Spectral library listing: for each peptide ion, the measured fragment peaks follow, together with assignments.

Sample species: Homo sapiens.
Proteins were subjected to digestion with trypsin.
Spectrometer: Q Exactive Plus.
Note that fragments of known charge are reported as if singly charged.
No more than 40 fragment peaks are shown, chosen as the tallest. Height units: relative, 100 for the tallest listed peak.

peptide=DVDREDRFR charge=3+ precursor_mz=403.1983
120.081 1 immonium F
129.018 2
129.102 3
136.076 1
142.061 2
157.013 3
175.119 2 y1
185.080 4
187.108 6 a2
217.034 1
239.648 4 y3^2
259.154 2
289.046 2
375.216 2
387.197 1
431.217 1 y6-NH3^2
475.828 1
511.345 2
557.339 2
575.292 1
593.315 11 y4
615.271 2 b5
878.458 8 y6
976.461 13 y7-NH3
1051.476 2
1092.555 18 y8
1146.556 1
1174.520 1
1190.557 4
1207.579 100 parent
Posterior probability: 0.99

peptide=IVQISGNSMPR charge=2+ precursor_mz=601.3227
101.071 20 immonium Q
102.055 3
104.054 3 immonium M
120.080 2
129.066 5
129.102 15
136.076 9
147.112 5
170.063 3
175.119 9 y1
185.165 41 a2
197.129 8
213.160 27 b2
214.154 11 int. QI-CO
228.134 10 int. VQ
229.100 6 int. MP
242.149 7 int. QI
249.159 6
258.104 2
272.171 21 y2
277.154 4
341.218 46 b3
366.160 5 y7-NH3^2
454.304 2 b4
490.242 6 y4
512.581 9
512.919 8
635.236 4
661.307 26 y6
748.339 100 y7
815.929 3
844.436 5
861.422 65 y8
924.434 9
971.472 58 y9-H2O
972.448 9 y9-NH3
989.479 56 y9
1088.540 5 y10
1529.749 6
1542.741 5
Posterior probability: 0.99

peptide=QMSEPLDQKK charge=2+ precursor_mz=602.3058
129.102 16 y1-H2O
147.113 4 y1
152.056 7
158.688 16
167.081 11
184.107 5
185.165 4
189.087 4
199.071 6
216.666 3
217.081 6
232.111 7 a2
243.081 3 b2-NH3
257.934 3
260.106 3 b2
306.080 3
323.575 3
330.111 6 b3-NH3
364.719 9 y6^2
403.265 6 y3
409.519 6
420.233 3 y7-H2O^2
441.142 2
518.292 3 y4
520.218 3
534.882 5
537.753 3
543.741 5
593.300 76 parent-H2O^2
634.726 7
728.432 62 y6
783.328 4 b7-H2O
857.474 5 y7
944.504 28 y8
945.485 6
1032.539 3
1040.514 3
1104.468 40
1186.581 100
1203.606 84 parent
Posterior probability: 0.99

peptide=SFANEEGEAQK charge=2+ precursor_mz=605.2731
110.071 2
120.081 12 immonium F
125.042 2
129.102 7 y1-H2O
130.086 4 y1-NH3
147.113 12 y1
158.771 4
186.087 4 int. AN
191.118 2
207.113 100 a2
235.107 40 b2
258.145 2 y2-NH3
275.169 2 y2
278.482 2
295.103 2
306.146 2 b3
346.207 11 y3
409.778 4
490.974 2
492.165 8
506.762 5
532.274 17 y5
535.187 4
541.153 6
547.784 3
555.760 4
596.272 2 parent-H2O^2
635.067 5
661.315 18 y6
674.335 2
753.404 7
772.350 2 y7-H2O
790.359 18 y7
904.400 33 y8
958.418 3 y9-NH3
975.435 65 y9
978.506 2
1013.337 24
1111.310 26
1208.626 42
Posterior probability: 0.99

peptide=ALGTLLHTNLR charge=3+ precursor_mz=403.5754
110.071 11 immonium H
120.081 21
129.018 15
129.102 6
139.002 4
157.013 18
157.133 95 a2
158.628 7
159.076 2 int. GT
175.118 21 y1
185.081 26
185.128 17 b2
199.180 4
201.123 6
213.075 3
217.033 7
251.149 3 int. LH
254.149 35
259.153 8
272.164 17
288.202 12 y2
311.673 7 y5-H2O^2
394.225 3
401.286 14
494.306 2
494.784 5
495.290 6
514.370 3
515.372 13
577.303 4
578.302 5
579.307 10
634.489 2
640.351 95 y5
753.435 45 y6
866.516 20 y7
967.565 6 y8
1005.574 73
1024.587 100 y9
1137.671 12 y10
Posterior probability: 0.99